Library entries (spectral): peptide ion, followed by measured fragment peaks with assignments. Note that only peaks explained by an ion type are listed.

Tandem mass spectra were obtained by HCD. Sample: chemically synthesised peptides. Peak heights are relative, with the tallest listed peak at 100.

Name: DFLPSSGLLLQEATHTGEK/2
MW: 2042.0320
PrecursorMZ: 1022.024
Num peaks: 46
110.072 5 H immonium
120.081 4 F immonium
129.102 3 y1-H2O
147.113 4 y1
157.097 7 internal PS-CO
167.081 6 internal PS-H2O
185.092 9 internal PS
235.108 100 a2
239.114 6 internal TH
254.114 12 internal PSS-H2O
258.144 10 y2-H2O
263.103 65 b2
272.124 5 internal PSS
284.197 4 internal GLL
311.134 7 internal QEA-H2O
329.146 16 internal QEA
333.176 9 y3
345.177 4 internal SSGL
371.231 5 internal SGLL
376.186 6 b3
425.174 4 internal HTGE
434.225 20 y4
442.230 23 internal LQEA
553.268 8 y5-H2O
555.314 19 internal PSSGLL
571.282 23 y5
654.320 4 y6-H2O
672.331 17 y6
725.350 4 y7-H2O
743.369 19 y7
834.432 6 y16++
854.394 8 y8-H2O
872.409 17 y8
982.460 8 y9-H2O
983.444 15 y9-NH3
1000.470 16 y9
1095.544 6 y10-H2O
1113.554 28 y10
1208.628 4 y11-H2O
1226.638 16 y11
1339.720 4 y12
1396.735 6 y13
1483.768 5 y14
1570.815 5 y15
1649.847 4 y16-H2O
1667.857 13 y16
Confidence: 99%

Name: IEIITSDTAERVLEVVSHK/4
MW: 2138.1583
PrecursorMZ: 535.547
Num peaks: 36
199.181 22 internal II-CO
203.066 6 internal SD
215.139 40 a2
227.175 15 internal II
243.134 77 b2
285.173 4 y5++
328.223 3 a3
356.217 15 b3
371.202 5 y3
456.593 8 y12+++
469.304 7 b4
470.269 8 y4
494.935 4 y13+++
523.945 8 y14+++
531.046 21 precursor-H2O++++
531.295 32 precursor-NH3++++
557.629 24 y15+++
569.341 6 y5
595.323 39 y16+++
598.345 12 y10++
615.326 5 b11++
633.018 100 y17+++
633.864 18 y11++
664.857 5 b12++
676.032 18 y18+++
676.367 26 y18+++ M+1
684.389 14 y12++
698.381 8 y6
741.898 13 y13++
776.911 3 b14-H2O++
785.416 19 y14++
785.917 21 b14++
826.938 6 b15-NH3++
827.432 7 y15-NH3++
835.940 73 y15++
892.479 10 y16++
Confidence: 99%